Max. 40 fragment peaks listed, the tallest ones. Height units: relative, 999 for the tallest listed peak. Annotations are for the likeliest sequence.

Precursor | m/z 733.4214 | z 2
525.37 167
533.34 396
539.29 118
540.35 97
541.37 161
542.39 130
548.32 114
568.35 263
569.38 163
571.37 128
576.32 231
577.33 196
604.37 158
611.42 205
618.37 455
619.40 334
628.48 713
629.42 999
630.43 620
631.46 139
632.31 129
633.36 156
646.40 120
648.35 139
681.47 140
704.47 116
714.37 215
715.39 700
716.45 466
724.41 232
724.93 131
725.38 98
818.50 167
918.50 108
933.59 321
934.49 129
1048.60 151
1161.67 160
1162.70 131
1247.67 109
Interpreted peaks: y2+ = 548.32; y5+ = 818.50; y6+ = 933.59; y7+ = 1048.60; b2+ = 533.34; b3+ = 648.35; b6+ = 918.50; precursor-H2O++ = 724.41; y6+ M+1 = 934.49
Assignment: [iTRAQ8plex]-LN[Deamidated]DAQAPK[iTRAQ8plex] (prob. 98%)
Modified residues: an iTRAQ 8-plex tag on the N-terminus, deamidation on N2 and an iTRAQ 8-plex tag on K8
Molecular formula: C50[13C]14H108N16[15N]2O20
Precursor mass error: -7.9 ppm
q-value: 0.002
Source protein: Immunoglobulin G-binding protein A (spa, P38507)
Organism: Staphylococcus aureus
Stretches of unproven order: A4-A6, P7-K8

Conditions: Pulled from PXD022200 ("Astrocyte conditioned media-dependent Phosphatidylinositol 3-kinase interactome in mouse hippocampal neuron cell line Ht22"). Sample organism: Mus musculus. Conditions of this sample: strain: Ht22; material: cells; extract: PI3K p85 immunoprecipitate; mixed channels: astrocyte conditioned media x3, cell-free media x3, blocking-peptide negative control. Digestion enzyme: trypsin. Fragment spectra were generated by CID and measured on Orbitrap Fusion. MS2 resolution: low (0.5 m/z tolerance).